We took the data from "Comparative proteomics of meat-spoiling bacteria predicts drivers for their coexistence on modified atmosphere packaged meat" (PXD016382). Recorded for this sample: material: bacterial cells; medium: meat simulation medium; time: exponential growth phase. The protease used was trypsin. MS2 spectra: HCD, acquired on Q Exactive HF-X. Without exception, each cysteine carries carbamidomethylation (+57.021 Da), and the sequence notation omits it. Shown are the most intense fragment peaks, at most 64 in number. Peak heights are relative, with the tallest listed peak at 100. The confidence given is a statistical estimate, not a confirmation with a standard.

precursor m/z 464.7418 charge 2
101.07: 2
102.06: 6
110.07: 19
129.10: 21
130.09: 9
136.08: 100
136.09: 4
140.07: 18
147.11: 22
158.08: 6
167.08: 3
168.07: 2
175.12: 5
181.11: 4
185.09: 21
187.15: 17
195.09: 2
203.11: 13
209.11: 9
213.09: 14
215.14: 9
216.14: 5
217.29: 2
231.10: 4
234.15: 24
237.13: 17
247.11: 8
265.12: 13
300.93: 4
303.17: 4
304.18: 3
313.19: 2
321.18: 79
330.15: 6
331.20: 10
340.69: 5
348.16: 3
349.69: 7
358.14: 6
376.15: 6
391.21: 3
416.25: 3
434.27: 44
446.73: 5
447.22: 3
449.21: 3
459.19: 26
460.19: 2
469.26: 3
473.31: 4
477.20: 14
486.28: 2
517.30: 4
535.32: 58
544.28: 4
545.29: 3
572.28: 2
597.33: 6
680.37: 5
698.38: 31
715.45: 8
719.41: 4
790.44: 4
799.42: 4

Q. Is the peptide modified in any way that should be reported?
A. None to report.

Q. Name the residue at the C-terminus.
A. It is lysine (K).

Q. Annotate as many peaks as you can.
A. 102.06 is a1, 129.10 is y1-H2O, 130.09 is y1-NH3, 136.08 is Y immonium, 147.11 is y1, 187.15 is int TI-CO, 203.11 is a2, 213.09 is b2-H2O, 215.14 is int TI, 216.14 is y2-H2O, 231.10 is b2, 234.15 is y2, 237.13 is int TY-CO, 247.11 is int TY-H2O, 265.12 is int TY, 303.17 is y3-H2O, 321.18 is y3, 340.69 is y6-H2O²⁺, 349.69 is y6²⁺, 376.15 is b3-H2O, 391.21 is y7-H2O²⁺, 434.27 is y4, 477.20 is b4-H2O, 535.32 is y5, 680.37 is y6-H2O, 698.38 is y6

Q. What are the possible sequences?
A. ETYTISSK
Estimated probability: 99%